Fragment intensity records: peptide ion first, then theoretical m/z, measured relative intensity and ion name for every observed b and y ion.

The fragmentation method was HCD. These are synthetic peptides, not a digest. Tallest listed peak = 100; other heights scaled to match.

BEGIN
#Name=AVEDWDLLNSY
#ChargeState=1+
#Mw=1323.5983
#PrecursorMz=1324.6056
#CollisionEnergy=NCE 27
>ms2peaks
171.113 12 = b2
269.113 2 = y2
300.155 15 = b3
383.156 8 = y3
415.182 40 = b4
496.240 5 = y4
601.262 36 = b5
609.324 9 = y5
716.289 83 = b6
724.351 3 = y6
829.373 100 = b7
910.430 4 = y7
942.457 49 = b8
1056.500 12 = b9
1143.532 16 = b10
END

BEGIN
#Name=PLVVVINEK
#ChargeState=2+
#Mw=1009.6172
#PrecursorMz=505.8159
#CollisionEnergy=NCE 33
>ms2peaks
147.113 14 = y1
211.144 100 = b2
276.155 7 = y2
310.213 33 = b3
390.198 31 = y3
409.281 10 = b4
503.282 29 = y4
508.349 5 = b5
602.351 33 = y5
621.433 2 = b6
701.419 51 = y6
800.488 80 = y7
913.572 23 = y8
END

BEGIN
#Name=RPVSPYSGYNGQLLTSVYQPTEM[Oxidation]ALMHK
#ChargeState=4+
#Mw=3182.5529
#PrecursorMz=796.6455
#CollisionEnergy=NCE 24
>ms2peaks
147.113 4 = y1
254.161 2 = b2
269.161 2 = b5 2+
284.172 4 = y2
353.230 5 = b3
415.212 2 = y3
422.719 5 = b8 2+
440.262 16 = b4
504.251 11 = b9 2+
537.260 21 = y9 2+
561.272 20 = b10 2+
589.783 30 = b11 2+
601.289 5 = y10 2+
653.812 57 = b12 2+
682.820 20 = y11 2+
688.348 4 = y18 3+
700.378 21 = b6
710.354 54 = b13 2+
732.355 14 = y12 2+
746.369 5 = y6
766.896 20 = b14 2+
775.871 41 = y13 2+
787.410 20 = b7
817.420 9 = b15 2+
826.395 98 = y14 2+
844.431 38 = b8
875.411 4 = y7
882.937 100 = y15 2+
939.479 50 = y16 2+
992.002 4 = b18 2+
1003.508 7 = y17 2+
1007.495 29 = b9
1032.019 25 = y18 2+
1073.512 52 = y9
1089.040 14 = y19 2+
1121.537 9 = b10
1178.559 11 = b11
1201.570 7 = y10
1306.617 12 = b12
1364.634 9 = y11
1419.702 4 = b13
END

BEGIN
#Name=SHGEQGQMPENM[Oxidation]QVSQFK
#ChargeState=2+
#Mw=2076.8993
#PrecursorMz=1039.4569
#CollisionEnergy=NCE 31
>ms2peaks
147.113 4 = y1
225.098 100 = b2
282.120 24 = b3
294.181 28 = y2
411.162 35 = b4
422.240 6 = y3
509.272 65 = y4
539.221 28 = b5
596.242 13 = b6
608.340 7 = y5
724.301 59 = b7
736.399 4 = y6
785.325 4 = b14 2+
855.341 85 = b8
997.477 6 = y8
1223.573 55 = y10
1354.613 19 = y11
END

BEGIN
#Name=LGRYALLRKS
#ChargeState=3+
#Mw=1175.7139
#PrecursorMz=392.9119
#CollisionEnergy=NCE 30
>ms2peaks
106.050 4 = y1
171.113 2 = b2
234.145 2 = y2
252.169 3 = y4 2+
281.161 1 = b5 2+
308.711 4 = y5 2+
327.214 4 = b3
337.703 1 = b6 2+
390.246 9 = y3
472.295 7 = b8 2+
490.277 3 = b4
503.330 33 = y4
503.811 3 = y8 2+
532.322 100 = y9 2+
536.343 7 = b9 2+
561.314 23 = b5
616.414 12 = y5
674.398 7 = b6
687.451 2 = y6
850.515 2 = y7
END

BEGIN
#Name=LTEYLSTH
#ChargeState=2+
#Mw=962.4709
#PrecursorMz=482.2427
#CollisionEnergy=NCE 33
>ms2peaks
156.077 7 = y1
215.139 71 = b2
257.124 3 = y2
310.656 1 = y5 2+
344.182 13 = b3
425.701 2 = y7 2+
457.241 5 = y4
620.304 89 = y5
749.346 100 = y6
850.394 78 = y7
END

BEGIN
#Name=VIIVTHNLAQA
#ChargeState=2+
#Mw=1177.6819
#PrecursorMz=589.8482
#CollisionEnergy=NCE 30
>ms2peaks
213.160 100 = b2
218.114 32 = y2
289.151 9 = y3
326.244 17 = b3
389.235 6 = b7 2+
445.777 9 = b8 2+
481.295 5 = b9 2+
545.324 3 = b10 2+
653.337 8 = y6
663.419 5 = b6
754.384 12 = y7
777.462 22 = b7
853.453 16 = y8
890.546 27 = b8
961.583 56 = b9
966.537 48 = y9
END

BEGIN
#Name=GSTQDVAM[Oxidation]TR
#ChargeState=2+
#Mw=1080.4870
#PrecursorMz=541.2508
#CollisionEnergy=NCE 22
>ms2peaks
145.061 4 = b2
175.119 6 = y1
276.167 15 = y2
374.167 10 = b4
418.700 35 = y7 2+
423.202 22 = y3
469.224 79 = y8 2+
489.194 16 = b5
494.239 100 = y4
512.740 5 = y9 2+
588.262 23 = b6
593.308 45 = y5
659.299 5 = b7
708.334 99 = y6
806.335 6 = b8
836.393 33 = y7
907.383 2 = b9
937.441 5 = y8
END

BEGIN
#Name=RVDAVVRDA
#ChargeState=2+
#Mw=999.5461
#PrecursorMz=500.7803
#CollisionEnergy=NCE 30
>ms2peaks
205.082 11 = y2
320.692 5 = b6 2+
371.204 89 = b3
398.743 48 = b7 2+
422.730 16 = y8 2+
442.241 9 = b4
456.257 99 = b8 2+
541.309 45 = b5
559.320 12 = y5
630.357 100 = y6
640.378 37 = b6
745.384 22 = y7
844.452 26 = y8
END

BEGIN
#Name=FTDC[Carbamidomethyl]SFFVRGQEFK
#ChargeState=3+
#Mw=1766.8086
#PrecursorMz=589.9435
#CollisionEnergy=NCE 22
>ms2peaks
147.113 2 = y1
249.123 22 = b2
294.181 6 = y2
364.150 3 = b3
505.775 2 = y8 2+
579.309 4 = y9 2+
622.825 8 = y10 2+
702.840 15 = y11 2+
737.825 3 = b12 2+
760.354 100 = y12 2+
810.877 41 = y13 2+
END

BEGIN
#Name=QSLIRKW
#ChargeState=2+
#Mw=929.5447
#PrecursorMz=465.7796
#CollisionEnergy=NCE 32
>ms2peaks
205.097 46 = y1
216.098 20 = b2
299.687 11 = b5 2+
301.692 18 = y4 2+
329.182 9 = b3
333.192 22 = y2
358.234 15 = y5 2+
363.735 64 = b6 2+
401.750 16 = y6 2+
489.293 85 = y3
598.367 26 = b5
602.377 100 = y4
715.461 92 = y5
802.493 76 = y6
END

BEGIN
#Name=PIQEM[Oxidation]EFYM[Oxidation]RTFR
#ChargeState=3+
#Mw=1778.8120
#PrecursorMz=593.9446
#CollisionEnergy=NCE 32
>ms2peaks
175.119 21 = y1
211.144 54 = b2
322.187 5 = y2
339.203 21 = b3
423.235 8 = y3
445.221 5 = y6 2+
468.245 5 = b4
518.755 15 = y7 2+
656.794 18 = y9 2+
785.345 100 = y11 2+
841.887 41 = y12 2+
END

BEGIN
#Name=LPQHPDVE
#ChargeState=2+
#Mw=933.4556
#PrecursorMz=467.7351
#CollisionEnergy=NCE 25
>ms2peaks
148.060 29 = y1
211.144 6 = b2
247.129 14 = y2
339.203 1 = b3
344.674 25 = b6 2+
394.208 23 = b7 2+
411.193 100 = y7 2+
459.209 29 = y4
476.262 21 = b4
596.267 5 = y5
688.341 21 = b6
724.326 11 = y6
787.410 24 = b7
821.379 58 = y7
END